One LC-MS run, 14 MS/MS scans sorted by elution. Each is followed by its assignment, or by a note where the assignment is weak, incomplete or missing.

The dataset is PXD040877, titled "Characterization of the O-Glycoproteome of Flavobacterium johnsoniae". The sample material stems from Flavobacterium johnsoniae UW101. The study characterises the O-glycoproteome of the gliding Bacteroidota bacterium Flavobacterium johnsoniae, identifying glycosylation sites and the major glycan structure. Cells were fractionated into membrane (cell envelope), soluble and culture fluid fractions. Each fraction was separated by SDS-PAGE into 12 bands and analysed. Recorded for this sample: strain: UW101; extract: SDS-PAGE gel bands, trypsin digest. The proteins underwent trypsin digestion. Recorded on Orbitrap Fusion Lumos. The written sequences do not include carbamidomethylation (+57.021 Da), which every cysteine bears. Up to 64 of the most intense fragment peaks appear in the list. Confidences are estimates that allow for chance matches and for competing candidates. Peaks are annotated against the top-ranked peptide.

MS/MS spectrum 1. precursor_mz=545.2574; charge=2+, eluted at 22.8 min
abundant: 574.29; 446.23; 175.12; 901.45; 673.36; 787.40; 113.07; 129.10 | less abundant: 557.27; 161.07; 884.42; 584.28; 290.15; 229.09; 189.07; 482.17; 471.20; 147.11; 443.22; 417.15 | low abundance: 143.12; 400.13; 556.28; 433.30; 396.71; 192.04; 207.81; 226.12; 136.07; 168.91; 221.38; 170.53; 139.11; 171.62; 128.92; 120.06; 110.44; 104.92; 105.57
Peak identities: 175.12 = y1+ +R, 290.15 = y2+ +D, 446.23 = y4+ +GV, 574.29 = y5+ +Q, 673.36 = y6+ +V, 787.40 = y7+ +N, 901.45 = y8+ +N, 189.07 = b2+ +GM, 417.15 = b4+ +NN, 556.28 = y5-H2O+, 557.27 = y5-NH3+, 884.42 = y8-NH3+, 400.13 = b4-NH3+, 161.07 = a2+, 229.09 = internal NN
What it could be:
1. GMNNVQGVDR	confident, 99%
Molecular formula: C42H72N16O16S | Calculated mass: 1088.5033 Da | Specificity: one end was not made by the enzyme

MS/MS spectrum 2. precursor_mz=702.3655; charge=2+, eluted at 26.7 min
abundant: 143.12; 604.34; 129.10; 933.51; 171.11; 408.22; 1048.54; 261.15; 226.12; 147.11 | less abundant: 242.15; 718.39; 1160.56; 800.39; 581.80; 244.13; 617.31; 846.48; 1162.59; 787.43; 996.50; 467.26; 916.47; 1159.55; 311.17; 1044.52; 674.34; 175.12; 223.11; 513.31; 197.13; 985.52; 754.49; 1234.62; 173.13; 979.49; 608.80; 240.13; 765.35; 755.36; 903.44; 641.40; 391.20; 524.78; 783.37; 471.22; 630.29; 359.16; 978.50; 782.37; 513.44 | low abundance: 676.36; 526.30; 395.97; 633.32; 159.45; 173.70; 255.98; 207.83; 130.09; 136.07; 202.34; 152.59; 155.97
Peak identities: 147.11 = y1+ +K, 261.15 = y2+ +N, 408.22 = y3+ +F, 604.34 = y5+ +PV, 718.39 = y6+ +N, 846.48 = y7+ +K, 933.51 = y8+ +S, 467.26 = y8++, 1048.54 = y9+ +N[Deamidated], 524.78 = y9++, 1162.59 = y10+ +N, 581.80 = y10++, 617.31 = y11++ +A, 171.11 = b2+ +GL, 242.15 = b3+ +A, 471.22 = b5+ +NN[Deamidated], 800.39 = b8+ +SKN, 996.50 = b10+ +PV, 129.10 = y1-H2O+, 130.09 = y1-NH3+, 244.13 = y2-NH3+, 391.20 = y3-NH3+, 608.80 = y11-NH3++, 782.37 = b8-H2O+, 978.50 = b10-H2O+, 979.49 = b10-NH3+, 143.12 = a2+, 197.13 = internal PV, 311.17 = internal NPV
What it could be:
1. GLANN[Deamidated]SKNPVFNK	confident, 99%
Molecular formula: C61H98N18O20 | Calculated mass: 1402.7205 Da

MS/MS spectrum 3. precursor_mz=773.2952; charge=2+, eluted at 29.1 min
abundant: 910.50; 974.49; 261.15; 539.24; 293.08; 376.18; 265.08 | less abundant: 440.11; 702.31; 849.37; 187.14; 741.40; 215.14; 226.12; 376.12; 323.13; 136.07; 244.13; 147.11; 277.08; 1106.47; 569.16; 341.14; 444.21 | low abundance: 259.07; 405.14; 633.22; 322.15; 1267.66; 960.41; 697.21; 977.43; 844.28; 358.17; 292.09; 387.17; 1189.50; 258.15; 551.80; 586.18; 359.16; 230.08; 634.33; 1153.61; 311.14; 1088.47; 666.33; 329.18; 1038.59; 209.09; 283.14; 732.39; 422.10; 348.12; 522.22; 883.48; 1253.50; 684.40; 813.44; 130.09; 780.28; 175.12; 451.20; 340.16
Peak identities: 147.11 = y1+ +K, 261.15 = y2+ +N, 376.18 = y3+ +D, 539.24 = y4+ +Y, 702.31 = y5+ +Y, 849.37 = y6+ +F, 977.43 = y7+ +Q, 1106.47 = y8+ +E, 1253.50 = y9+ +M[Oxidation], 293.08 = b2+ +M[Dioxidation]E, 440.11 = b3+ +M[Oxidation], 569.16 = b4+ +E, 697.21 = b5+ +Q, 844.28 = b6+ +F, 130.09 = y1-NH3+, 244.13 = y2-NH3+, 358.17 = y3-H2O+, 359.16 = y3-NH3+, 960.41 = y7-NH3+, 1088.47 = y8-H2O+, 1189.50 = y9-CH4SO+, 376.12 = b3-CH4SO+, 422.10 = b3-H2O+, 633.22 = b5-CH4SO+, 780.28 = b6-CH4SO+, 265.08 = a2+, 230.08 = internal DN, 259.07 = internal EM[Oxidation]-H2O, 277.08 = internal EM[Oxidation], 283.14 = internal FY-CO, 311.14 = internal FY, 405.14 = internal M[Oxidation]EQ, 136.07 = imm. Y
What it could be:
1. M[Dioxidation]EM[Oxidation]EQFYYDNK	fairly confident, 90%
Molecular formula: C66H92N14O25S2 | Calculated mass: 1544.5799 Da

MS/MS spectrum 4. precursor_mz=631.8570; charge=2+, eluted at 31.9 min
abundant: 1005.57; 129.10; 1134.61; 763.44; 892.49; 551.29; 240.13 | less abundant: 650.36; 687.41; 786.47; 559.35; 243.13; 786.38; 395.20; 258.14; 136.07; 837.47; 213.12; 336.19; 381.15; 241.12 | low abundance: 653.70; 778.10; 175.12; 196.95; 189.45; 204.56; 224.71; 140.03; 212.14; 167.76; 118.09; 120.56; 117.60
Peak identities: 175.12 = y1+ +R, 395.20 = y3+ +GY, 551.29 = y5+ +GV, 650.36 = y6+ +V, 763.44 = y7+ +L, 892.49 = y8+ +E, 1005.57 = y9+ +L, 1134.61 = y10+ +E, 258.14 = b2+ +KE, 240.13 = b2-H2O+, 241.12 = b2-NH3+, 243.13 = internal EL, 136.07 = imm. Y
What it could be:
1. KELELVGVGYR	confident, 99%
Molecular formula: C57H95N15O17 | Calculated mass: 1261.7030 Da | Specificity: one end was not made by the enzyme

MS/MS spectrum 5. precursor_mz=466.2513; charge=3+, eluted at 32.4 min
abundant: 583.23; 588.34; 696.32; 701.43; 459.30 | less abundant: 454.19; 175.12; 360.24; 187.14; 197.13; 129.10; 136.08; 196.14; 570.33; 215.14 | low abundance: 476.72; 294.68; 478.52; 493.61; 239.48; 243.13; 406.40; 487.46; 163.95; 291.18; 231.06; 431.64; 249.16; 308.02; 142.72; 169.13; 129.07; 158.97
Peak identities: 175.12 = y1+ +R, 360.24 = y3+ +GK, 459.30 = y4+ +V, 588.34 = y5+ +E, 294.68 = y5++, 701.43 = y6+ +I, 454.19 = b4+, 583.23 = b5+ +E, 696.32 = b6+ +I, 570.33 = y5-H2O+, 215.14 = internal EI-CO, 243.13 = internal EI
What it could be:
1. QID[Dehydrated]DEIIEVGKR	doubtful, 35%
2. QIDD[Dehydrated]EIIEVGKR	doubtful, 35%
3. QIDDE[Dehydrated]IIEVGKR	doubtful, 20%
The peaks do not settle the modification site.

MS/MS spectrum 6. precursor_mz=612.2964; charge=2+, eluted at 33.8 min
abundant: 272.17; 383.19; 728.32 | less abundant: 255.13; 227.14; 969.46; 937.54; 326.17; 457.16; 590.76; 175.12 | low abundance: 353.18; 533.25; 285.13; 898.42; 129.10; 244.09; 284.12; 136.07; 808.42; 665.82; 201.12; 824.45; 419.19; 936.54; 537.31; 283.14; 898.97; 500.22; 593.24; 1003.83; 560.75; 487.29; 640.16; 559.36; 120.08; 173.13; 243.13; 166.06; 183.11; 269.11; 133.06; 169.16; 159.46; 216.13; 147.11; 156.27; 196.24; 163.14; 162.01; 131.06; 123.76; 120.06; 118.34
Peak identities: 175.12 = y1+ +R, 272.17 = y2+ +P, 728.32 = y6+, 898.42 = y8+ +GI, 969.46 = y9+ +A, 255.13 = b2+ +[Delta:H(2)C(2)]-VE, 326.17 = b3+ +A, 383.19 = b4+ +G, 227.14 = a2+, 457.16 = internal PEDD
What it could be:
1. [Delta:H(2)C(2)]-VEAGIPEDDPR	fairly confident, 90%
Calculated mass: 1222.5830 Da

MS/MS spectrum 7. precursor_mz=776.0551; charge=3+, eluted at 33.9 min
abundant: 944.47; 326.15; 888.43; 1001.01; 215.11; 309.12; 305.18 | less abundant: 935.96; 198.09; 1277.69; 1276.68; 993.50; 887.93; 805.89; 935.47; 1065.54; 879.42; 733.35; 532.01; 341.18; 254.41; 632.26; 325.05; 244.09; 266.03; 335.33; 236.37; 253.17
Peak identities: 305.18 = y3+ +GTK, 1065.54 = y10+, 887.93 = y15++, 944.47 = y16++ +I, 1001.01 = y17++ +I, 198.09 = b2+ +[Delta:H(2)C(2)]-NG, 326.15 = b3+ +Q, 879.42 = y15-NH3++, 935.47 = y16-H2O++, 935.96 = y16-NH3++, 309.12 = b3-NH3+, 244.09 = internal NE
What it could be:
1. [Delta:H(2)C(2)]-NGQIIFERYNGFANKNEGTK	doubtful, 35%

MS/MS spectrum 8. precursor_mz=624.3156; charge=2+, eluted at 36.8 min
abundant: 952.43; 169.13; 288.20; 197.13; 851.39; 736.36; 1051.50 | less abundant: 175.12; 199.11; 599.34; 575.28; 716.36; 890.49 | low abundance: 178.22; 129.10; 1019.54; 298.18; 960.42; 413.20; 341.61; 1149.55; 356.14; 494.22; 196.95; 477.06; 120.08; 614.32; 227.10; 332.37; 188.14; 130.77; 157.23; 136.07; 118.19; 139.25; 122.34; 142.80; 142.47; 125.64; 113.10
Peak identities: 175.12 = y1+ +R, 288.20 = y2+ +L, 736.36 = y6+, 851.39 = y7+ +N[Deamidated], 952.43 = y8+ +T, 1051.50 = y9+ +V, 197.13 = b2+ +VP, 716.36 = b7+, 960.42 = b9+ +ED, 169.13 = a2+, 298.18 = internal PVT, 413.20 = internal PVTN[Deamidated], 120.08 = imm. F
What it could be:
1. VPVTN[Deamidated]GFEDLR	confident, 99%
Molecular formula: C55H86N14O19 | Calculated mass: 1246.6194 Da

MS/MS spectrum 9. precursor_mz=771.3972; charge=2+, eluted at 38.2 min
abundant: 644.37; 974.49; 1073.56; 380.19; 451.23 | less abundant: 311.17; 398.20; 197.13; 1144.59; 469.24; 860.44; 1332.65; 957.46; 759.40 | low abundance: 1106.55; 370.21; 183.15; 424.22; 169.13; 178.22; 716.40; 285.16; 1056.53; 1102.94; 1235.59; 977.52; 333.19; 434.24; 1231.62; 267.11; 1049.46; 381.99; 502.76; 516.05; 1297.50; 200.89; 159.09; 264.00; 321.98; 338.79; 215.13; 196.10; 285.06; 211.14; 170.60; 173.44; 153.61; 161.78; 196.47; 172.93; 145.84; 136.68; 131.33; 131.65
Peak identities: 333.19 = y3+ +SAR, 434.24 = y4+ +T, 644.37 = y6+ +PL, 759.40 = y7+ +D, 860.44 = y8+ +T, 974.49 = y9+ +N, 1073.56 = y10+ +V, 1144.59 = y11+ +A, 1231.62 = y12+ +S, 197.13 = b2+ +[Delta:H(2)C(2)]-IG, 311.17 = b3+ +N, 398.20 = b4+ +S, 469.24 = b5+ +A, 957.46 = y9-NH3+, 1056.53 = y10-NH3+, 380.19 = b4-H2O+, 451.23 = b5-H2O+, 169.13 = a2+, 370.21 = a4+, 183.15 = internal PL-CO, 211.14 = internal PL, 285.16 = internal AVN
What it could be:
1. [Delta:H(2)C(2)]-IGNSAVNTDPLTSAR	fairly confident, 90%
Calculated mass: 1540.7845 Da

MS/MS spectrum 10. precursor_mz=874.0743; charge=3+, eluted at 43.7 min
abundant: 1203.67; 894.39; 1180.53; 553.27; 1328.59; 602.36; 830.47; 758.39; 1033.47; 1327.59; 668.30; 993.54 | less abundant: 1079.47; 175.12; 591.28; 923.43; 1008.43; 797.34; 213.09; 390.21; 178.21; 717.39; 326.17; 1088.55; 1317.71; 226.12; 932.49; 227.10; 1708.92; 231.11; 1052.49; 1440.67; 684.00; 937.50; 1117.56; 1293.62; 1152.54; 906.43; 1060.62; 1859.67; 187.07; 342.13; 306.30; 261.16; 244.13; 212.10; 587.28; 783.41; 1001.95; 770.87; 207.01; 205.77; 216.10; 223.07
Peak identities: 175.12 = y1+ +R, 390.21 = y3+ +TN, 553.27 = y4+ +Y, 668.30 = y5+ +D, 797.34 = y6+ +E, 894.39 = y7+ +P, 1008.43 = y8+ +N, 1079.47 = y9+ +A, 1327.59 = y11+ +FT, 1440.67 = y12+ +I, 758.39 = b6+, 1033.47 = b8+ +M[Oxidation]Q, 1180.53 = b9+ +F, 1293.62 = b10+ +I, 1152.54 = a9+, 326.17 = internal PLD, 342.13 = internal PED, 1328.59 = y11+ M+1
What it could be:
1. LRM[Dioxidation]PLDM[Oxidation]QFIFTANPEDYTNR	leaning, 80%

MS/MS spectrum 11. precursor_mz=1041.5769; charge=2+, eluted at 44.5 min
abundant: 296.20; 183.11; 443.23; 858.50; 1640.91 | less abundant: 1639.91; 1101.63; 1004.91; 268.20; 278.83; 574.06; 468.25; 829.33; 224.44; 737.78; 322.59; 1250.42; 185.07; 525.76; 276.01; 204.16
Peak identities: 858.50 = y8+, 1639.91 = y15+, 183.11 = b2+ +[Delta:H(2)C(2)]-VG, 296.20 = b3+ +I, 443.23 = b4+ +M[Oxidation], 268.20 = a3+, 1640.91 = y15+ M+1
What it could be:
1. [Delta:H(2)C(2)]-VGIM[Oxidation]PEITVIELKKGENVA	tentative, 40%

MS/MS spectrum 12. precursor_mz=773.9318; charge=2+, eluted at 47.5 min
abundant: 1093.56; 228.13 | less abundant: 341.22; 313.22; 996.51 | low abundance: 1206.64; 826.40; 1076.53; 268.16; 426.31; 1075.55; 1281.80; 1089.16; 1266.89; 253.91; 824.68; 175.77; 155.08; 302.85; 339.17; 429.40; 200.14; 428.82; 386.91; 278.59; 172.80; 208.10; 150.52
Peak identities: 826.40 = y7+, 996.51 = y9+ +GI, 1093.56 = y10+ +P, 1206.64 = y11+ +I, 228.13 = b3+ +GGL, 341.22 = b4+ +I, 1075.55 = y10-H2O+, 1076.53 = y10-NH3+, 200.14 = a3+, 313.22 = a4+, 155.08 = internal PG, 268.16 = internal IPG
What it could be:
1. GGLIIPGIYSLSNSR	fairly confident, 90%
Molecular formula: C69H115N19O21 | Calculated mass: 1545.8515 Da | Specificity: one end was not made by the enzyme

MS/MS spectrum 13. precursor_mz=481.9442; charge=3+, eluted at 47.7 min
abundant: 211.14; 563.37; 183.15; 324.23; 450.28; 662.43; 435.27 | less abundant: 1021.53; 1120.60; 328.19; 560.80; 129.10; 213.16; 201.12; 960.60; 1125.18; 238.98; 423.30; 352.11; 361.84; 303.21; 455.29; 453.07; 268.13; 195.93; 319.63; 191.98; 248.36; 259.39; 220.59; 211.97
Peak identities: 303.21 = y2+ +RK, 450.28 = y3+ +F, 563.37 = y4+ +L, 662.43 = y5+ +V, 1021.53 = y8+ +DDE, 1120.60 = y9+ +V, 560.80 = y9++, 211.14 = b2+ +[Delta:H(2)C(2)]-IA, 324.23 = b3+ +L, 423.30 = b4+ +V, 129.10 = y1-H2O+, 183.15 = a2+, 213.16 = internal LV, 328.19 = internal LVD
What it could be:
1. [Delta:H(2)C(2)]-IALVDDEVLFRK	fairly confident, 90%
Calculated mass: 1442.8133 Da

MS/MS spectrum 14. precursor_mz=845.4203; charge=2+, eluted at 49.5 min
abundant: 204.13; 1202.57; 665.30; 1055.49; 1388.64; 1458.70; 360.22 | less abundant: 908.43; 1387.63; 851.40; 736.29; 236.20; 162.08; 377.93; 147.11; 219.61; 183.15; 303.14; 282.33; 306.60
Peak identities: 147.11 = y1+ +K, 204.13 = y2+ +G, 360.22 = y4+ +GV, 665.30 = b5+, 851.40 = b7+ +VS, 908.43 = b8+ +G, 1055.49 = b9+ +F, 1202.57 = b10+ +F, 1387.63 = b12+ +QG, 1388.64 = b12+ M+1
What it could be:
1. [Delta:H(2)C(2)]-YRGFDVSGFFQGVGK	leaning, 65%